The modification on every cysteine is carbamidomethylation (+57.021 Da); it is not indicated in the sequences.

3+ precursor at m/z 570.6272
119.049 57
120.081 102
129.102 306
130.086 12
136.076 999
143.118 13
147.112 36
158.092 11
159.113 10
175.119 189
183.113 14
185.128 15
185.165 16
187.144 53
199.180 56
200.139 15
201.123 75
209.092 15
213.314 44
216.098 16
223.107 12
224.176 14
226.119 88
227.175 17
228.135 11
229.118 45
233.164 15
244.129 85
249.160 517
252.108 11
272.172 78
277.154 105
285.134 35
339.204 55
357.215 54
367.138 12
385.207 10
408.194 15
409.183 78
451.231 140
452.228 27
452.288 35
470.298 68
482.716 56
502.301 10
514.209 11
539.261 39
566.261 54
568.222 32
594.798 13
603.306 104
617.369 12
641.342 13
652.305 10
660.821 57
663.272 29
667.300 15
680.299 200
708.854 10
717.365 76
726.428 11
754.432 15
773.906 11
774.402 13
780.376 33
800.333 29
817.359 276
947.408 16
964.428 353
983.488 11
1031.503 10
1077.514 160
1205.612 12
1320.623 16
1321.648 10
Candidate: YLLDKLFHNDFER 0.99
Monoisotopic mass: 1708.8573 Da; Precursor error: +1.4 ppm; Explained intensity: 80%; Cleavages seen: 11 of 12; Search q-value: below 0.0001; From protein: Uncharacterized protein (DPMN_109177, A0A9D4QLQ9); Position in protein: 392-404; Taxon: Dreissena polymorpha; Order not shown by the fragments: F11-E12
Ions assigned: {"120.081": "immonium F", "136.076": "immonium Y", "158.092": "y1-NH3+", "175.119": "y1+", "199.180": "internal LL-CO", "201.123": "internal LD-CO", "226.119": "y3++", "227.175": "internal LL", "229.118": "internal LD", "244.129": "internal DK", "249.160": "a2+", "252.108": "internal HN", "277.154": "b2+", "285.134": "internal FH", "357.215": "internal LDK", "367.138": "internal HND", "409.183": "y6++", "451.231": "y3+", "470.298": "internal LLDK", "482.716": "y7++", "514.209": "internal FHND", "539.261": "y8++", "566.261": "y4+", "594.798": "y9-NH3++", "603.306": "y9++", "652.305": "y10-NH3++", "660.821": "y10++", "663.272": "y5-NH3+", "680.299": "y5+", "708.854": "y11-NH3++", "717.365": "y11++", "773.906": "y12++", "774.402": "y12++ iso1", "800.333": "y6-NH3+", "817.359": "y6+", "947.408": "y7-NH3+", "964.428": "y7+", "1077.514": "y8+", "1205.612": "y9+", "1320.623": "y10+"}

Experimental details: organism=Dreissena polymorpha. The protease here was trypsin. Tandem mass spectra were obtained on Q Exactive HF.